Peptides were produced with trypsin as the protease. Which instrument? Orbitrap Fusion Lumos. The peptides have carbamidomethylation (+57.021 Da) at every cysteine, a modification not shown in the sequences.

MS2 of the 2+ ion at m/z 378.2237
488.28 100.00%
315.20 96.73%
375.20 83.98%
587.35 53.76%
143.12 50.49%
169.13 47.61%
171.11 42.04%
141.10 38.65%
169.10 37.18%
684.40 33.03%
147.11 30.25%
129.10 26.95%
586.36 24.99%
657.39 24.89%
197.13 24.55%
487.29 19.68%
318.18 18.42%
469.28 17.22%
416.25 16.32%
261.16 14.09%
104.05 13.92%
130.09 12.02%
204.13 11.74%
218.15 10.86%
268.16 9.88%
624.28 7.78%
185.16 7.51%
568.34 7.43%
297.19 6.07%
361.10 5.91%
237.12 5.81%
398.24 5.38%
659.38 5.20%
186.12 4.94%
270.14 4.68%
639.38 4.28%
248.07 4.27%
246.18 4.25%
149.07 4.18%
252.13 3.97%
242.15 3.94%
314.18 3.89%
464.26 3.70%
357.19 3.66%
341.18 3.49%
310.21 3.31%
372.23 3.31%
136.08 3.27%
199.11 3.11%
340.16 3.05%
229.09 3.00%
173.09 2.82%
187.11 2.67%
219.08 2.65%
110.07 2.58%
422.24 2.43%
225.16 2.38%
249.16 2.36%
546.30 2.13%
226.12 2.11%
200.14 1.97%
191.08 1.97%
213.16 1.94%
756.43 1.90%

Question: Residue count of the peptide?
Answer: 9 amino acid residues.

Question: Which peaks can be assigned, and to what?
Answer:
y1	147.11
y2	204.13
y3	261.16
y4	318.18
y5	375.20
y6	488.28
y7	587.35
y8	684.40
b2	169.10
b3	268.16
y1-H2O	129.10
y1-NH3	130.09
y2-H2O	186.12
y2-NH3	187.11
a2	141.10
internal IG-CO	143.12
internal PV-CO	169.13
internal IG	171.11
internal VI-CO	185.16
internal PV	197.13
internal VI	213.16
internal GGGG	229.09
internal PVI	310.21

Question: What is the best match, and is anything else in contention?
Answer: APVIGGGGK
Conf.: near certain